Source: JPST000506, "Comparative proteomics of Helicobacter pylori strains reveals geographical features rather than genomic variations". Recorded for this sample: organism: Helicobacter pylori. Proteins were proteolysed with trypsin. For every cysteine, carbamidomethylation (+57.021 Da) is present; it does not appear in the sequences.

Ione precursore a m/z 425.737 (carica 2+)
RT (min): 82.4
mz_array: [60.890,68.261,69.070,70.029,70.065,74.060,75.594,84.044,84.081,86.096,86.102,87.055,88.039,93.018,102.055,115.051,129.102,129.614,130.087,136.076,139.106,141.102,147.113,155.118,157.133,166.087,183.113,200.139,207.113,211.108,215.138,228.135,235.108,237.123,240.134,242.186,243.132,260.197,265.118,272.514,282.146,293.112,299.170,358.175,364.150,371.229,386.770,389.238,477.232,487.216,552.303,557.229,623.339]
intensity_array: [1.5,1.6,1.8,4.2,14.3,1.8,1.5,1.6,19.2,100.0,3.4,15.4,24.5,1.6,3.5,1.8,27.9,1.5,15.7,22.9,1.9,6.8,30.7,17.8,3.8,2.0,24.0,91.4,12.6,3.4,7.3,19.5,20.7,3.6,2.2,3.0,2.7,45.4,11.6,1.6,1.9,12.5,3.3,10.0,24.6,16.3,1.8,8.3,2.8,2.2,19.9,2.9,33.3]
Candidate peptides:
1. NLAYEIK | 0.99
Formula: C39H63N9O12
Calculated monoisotopic mass: 849.4596 Da
Share of listed intensity explained: 80%
Backbone bonds with an ion: 5 of 6
Protein: Small ribosomal subunit protein bS6 (rpsF, P56013)
Taxon: Helicobacter pylori
Neutral mass: 849.459 Da
Assigned peaks:
- 84.044: Imm-E-H2O
- 84.081: Imm-K-NH3
- 86.096: Imm-L/I
- 87.055: a1
- 102.055: Imm-E
- 129.102: y1-H2O
- 130.087: y1-NH3
- 136.076: Imm-Y
- 147.113: y1
- 200.139: a2
- 207.113: AY-CO internal
- 211.108: b2-NH3
- 215.138: EI-CO internal
- 228.135: b2
- 235.108: AY internal
- 242.186: y2-H2O
- 243.132: EI internal
- 260.197: y2
- 265.118: YE-CO internal
- 282.146: b3-NH3
- 293.112: YE internal
- 299.170: b3
- 364.150: AYE internal
- 371.229: y3-H2O
- 389.238: y3
- 477.232: LAYE internal
- 552.303: y4
- 623.339: y5